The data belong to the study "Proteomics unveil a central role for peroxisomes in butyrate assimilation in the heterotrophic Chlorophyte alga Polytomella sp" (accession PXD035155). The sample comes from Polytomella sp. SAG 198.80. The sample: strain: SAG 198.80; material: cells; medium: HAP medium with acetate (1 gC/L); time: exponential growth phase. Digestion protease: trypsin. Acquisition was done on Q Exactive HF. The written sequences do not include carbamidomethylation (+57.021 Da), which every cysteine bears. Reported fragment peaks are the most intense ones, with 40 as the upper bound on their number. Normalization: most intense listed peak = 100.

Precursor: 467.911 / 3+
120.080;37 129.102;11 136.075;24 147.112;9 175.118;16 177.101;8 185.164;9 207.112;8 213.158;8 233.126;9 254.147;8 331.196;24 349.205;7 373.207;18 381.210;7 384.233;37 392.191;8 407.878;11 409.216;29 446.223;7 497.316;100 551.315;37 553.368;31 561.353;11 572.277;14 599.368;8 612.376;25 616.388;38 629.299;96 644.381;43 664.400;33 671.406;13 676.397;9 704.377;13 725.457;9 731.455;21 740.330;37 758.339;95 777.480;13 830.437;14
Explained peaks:
| m/z | ion |
|---|---|
| 175.118 | y1 +R |
| 409.216 | y3 +YA |
| 572.277 | y4 +Y |
| 629.299 | y5 +G |
| 758.339 | y6 +E |
| 384.233 | b3 +RIN |
| 497.316 | b4 +L |
| 644.381 | b5 +F |
| 830.437 | b7 +EG |
| 392.191 | y3-NH3 |
| 740.330 | y6-H2O |
| 616.388 | a5 |
| 120.080 | Imm-F |
| 136.075 | Imm-Y |
Call: RINLFEGYYAR - confident
Monoisotopic mass: 1400.7201 Da
Intensity explained: 61%
Bonds covered: 7 of 10
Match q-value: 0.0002
Measured neutral mass: 1400.711 Da
Stretches of unproven order: R1-N3, Y9-A10